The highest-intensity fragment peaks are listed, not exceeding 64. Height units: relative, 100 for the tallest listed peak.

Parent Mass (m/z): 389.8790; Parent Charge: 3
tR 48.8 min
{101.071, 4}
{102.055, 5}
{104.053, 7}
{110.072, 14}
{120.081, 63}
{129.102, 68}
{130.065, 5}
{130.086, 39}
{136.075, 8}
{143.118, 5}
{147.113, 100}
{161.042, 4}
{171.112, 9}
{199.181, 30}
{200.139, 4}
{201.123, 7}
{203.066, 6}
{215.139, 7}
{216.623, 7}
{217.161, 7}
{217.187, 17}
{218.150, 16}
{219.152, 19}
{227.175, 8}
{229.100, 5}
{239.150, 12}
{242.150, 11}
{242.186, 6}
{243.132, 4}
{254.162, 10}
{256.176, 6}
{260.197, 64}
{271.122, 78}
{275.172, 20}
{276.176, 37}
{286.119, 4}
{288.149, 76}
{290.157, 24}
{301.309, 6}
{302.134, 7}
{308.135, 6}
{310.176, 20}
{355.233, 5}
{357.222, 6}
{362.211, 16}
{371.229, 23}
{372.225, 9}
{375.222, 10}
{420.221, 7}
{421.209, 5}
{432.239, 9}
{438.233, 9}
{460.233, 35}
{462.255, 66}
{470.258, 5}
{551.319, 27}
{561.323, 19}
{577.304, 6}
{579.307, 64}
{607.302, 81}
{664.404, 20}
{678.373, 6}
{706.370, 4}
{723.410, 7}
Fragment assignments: 147.11 [y(1) +K] | 260.20 [y(2) +L] | 375.22 [y(3) +D] | 462.26 [y(4) +S] | 561.32 [y(5) +V] | 256.18 [b(2) +VR] | 357.22 [b(3) +T] | 460.23 [b(4) +C] | 607.30 [b(5) +F] | 706.37 [b(6) +V] | 129.10 [y(1)-18] | 130.09 [y(1)-17] | 242.19 [y(2)-18] | 239.15 [b(2)-17] | 120.08 [b(2)-17^2+] | 432.24 [a(4)] | 579.31 [a(5)] | 678.37 [a(6)] | 302.13 [int VSD]
Possible peptides:
  VRTCFVSDLK (prob. 99%)
Chemical formula: C51H86N14O15S | Intensity explained: 51% | Bond coverage: 8 of 9 | From protein: Actin-related protein 10 (Actr10, Q9QZB7) | Position in protein: 212-221 | Organism: Mus musculus | Neutral mass: 1166.615 Da

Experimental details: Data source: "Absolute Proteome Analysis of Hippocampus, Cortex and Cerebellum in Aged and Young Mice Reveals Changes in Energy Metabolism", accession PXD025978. The origin of the sample is Mus musculus. Sample conditions: strain: C57BL/10J; extract: SDS lysate, MED FASP LysC and trypsin digest. The proteins had been digested by trypsin. The spectra come from Q Exactive HF, and fragmentation was by HCD.